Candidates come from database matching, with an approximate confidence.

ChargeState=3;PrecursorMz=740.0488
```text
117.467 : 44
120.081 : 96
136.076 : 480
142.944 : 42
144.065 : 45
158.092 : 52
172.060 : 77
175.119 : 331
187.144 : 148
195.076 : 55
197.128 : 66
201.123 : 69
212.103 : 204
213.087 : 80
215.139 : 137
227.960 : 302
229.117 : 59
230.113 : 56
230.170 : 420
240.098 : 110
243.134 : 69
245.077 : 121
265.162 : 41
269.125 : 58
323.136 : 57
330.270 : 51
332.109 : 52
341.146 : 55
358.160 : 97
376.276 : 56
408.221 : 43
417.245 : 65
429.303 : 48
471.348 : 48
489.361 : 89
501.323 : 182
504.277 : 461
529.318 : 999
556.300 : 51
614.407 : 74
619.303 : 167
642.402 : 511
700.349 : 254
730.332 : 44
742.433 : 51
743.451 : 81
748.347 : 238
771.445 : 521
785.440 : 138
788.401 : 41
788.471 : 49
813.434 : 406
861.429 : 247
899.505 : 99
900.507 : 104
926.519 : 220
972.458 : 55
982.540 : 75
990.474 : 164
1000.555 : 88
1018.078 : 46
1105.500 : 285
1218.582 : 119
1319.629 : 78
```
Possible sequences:
1. [+229.1629]-AK[+100.0160]LEQTLDELEDSLER - strong, 90%
Calculated mass: 2217.1215 Da
Precursor mass error: +1.4 ppm
Explained intensity: 68%
Fragment assignments:
  158.092 y1-NH3
  175.119 y1
  187.144 internal TL-CO
  197.128 internal TL-H2O
  201.123 internal SL
  212.103 internal QT-H2O
  215.139 internal TL
  229.117 internal LD
  230.113 internal QT
  230.170 tag ion
  243.134 internal LE
  245.077 internal DE
  265.162 b2++
  332.109 internal EDS
  358.160 internal LDE
  417.245 y3
  501.323 a2
  504.277 y4
  529.318 b2
  614.407 a3
  619.303 y5
  642.402 b3
  730.332 y6-H2O
  743.451 a4
  748.347 y6
  771.445 b4
  861.429 y7
  899.505 b5
  900.507 b5 M+1
  972.458 y8-H2O
  982.540 b6-H2O
  990.474 y8
  1000.555 b6
  1105.500 y9
  1218.582 y10
  1319.629 y11

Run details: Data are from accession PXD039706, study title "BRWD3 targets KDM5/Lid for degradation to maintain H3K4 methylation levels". The sample under study is from Drosophila melanogaster. 18-24 h embryos lysed in NP40 buffer; anti-HA magnetic bead IP; methanol/chloroform precipitation, trypsin digestion, TMT10plex labelling, pooled; MudPIT (C18/SCX) nanoLC-MS/MS with data-dependent HCD on Orbitrap. The sample was digested using trypsin. Precursors were fragmented using HCD; instrument: Orbitrap Fusion.